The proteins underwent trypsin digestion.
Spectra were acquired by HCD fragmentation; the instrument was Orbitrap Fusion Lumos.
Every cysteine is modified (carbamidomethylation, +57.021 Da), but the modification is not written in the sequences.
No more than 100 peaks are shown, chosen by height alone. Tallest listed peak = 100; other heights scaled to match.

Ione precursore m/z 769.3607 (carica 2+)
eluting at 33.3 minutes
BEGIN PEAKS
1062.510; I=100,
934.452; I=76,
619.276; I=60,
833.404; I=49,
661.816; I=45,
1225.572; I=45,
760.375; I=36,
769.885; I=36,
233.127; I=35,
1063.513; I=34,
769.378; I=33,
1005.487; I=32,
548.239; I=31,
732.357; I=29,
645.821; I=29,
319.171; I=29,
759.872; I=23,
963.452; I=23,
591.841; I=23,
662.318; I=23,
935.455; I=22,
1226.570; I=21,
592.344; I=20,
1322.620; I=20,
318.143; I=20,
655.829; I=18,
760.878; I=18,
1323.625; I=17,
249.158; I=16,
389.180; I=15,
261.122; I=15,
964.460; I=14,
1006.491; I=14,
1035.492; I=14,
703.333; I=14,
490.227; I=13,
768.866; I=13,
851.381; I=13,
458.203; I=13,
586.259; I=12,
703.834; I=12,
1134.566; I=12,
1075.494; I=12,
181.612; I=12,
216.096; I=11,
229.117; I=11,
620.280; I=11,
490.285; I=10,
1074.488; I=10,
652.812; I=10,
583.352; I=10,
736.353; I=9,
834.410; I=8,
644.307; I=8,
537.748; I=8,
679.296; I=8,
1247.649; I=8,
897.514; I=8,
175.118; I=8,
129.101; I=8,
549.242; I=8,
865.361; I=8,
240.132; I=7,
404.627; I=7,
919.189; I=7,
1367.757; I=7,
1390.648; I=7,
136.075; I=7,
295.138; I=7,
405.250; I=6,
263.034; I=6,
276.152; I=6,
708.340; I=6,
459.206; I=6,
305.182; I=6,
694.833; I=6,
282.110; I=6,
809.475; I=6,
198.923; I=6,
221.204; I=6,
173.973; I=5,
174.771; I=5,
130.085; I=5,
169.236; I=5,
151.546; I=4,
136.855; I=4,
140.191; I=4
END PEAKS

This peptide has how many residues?
The peptide is 17 residues long.

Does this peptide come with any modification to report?
No, nothing to report.

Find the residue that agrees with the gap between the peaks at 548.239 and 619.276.
The separation is 71.037, consistent with alanine (A) at residue mass 71.037.

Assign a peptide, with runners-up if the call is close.
GGTPYGATTIAGGDGSR
Reliability: very strong, 99%

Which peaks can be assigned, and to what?
- 175.118: y1
- 319.171: y3
- 548.239: y6
- 619.276: y7
- 732.357: y8
- 833.404: y9
- 934.452: y10
- 1005.487: y11
- 1062.510: y12
- 1225.572: y13
- 1322.620: y14
- 661.816: y14 2+
- 216.096: b3
- 652.812: y14-H2O 2+
- 703.333: y15-H2O 2+
- 295.138: b4-H2O
- 458.203: b5-H2O
- 586.259: b7-H2O
- 233.127: int PY-CO
- 261.122: int PY
- 318.143: int PYG
- 389.180: int PYGA
- 490.227: int PYGAT
- 136.075: immonium Y
- 459.206: b5-H2O isotope
- 549.242: y6 isotope
- 620.280: y7 isotope
- 662.318: y14 2+ isotope
- 703.834: y15-H2O 2+ isotope
- 834.410: y9 isotope
- 935.455: y10 isotope
- 1006.491: y11 isotope
- 1063.513: y12 isotope
- 1226.570: y13 isotope
- 1323.625: y14 isotope

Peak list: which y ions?
y1, y3, y6, y7, y8, y9, y10, y11, y12, y13 and y14.

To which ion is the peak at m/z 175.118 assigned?
Ion: y1. m/z: 175.118. Corresponds to the last residue (R), charge 1+.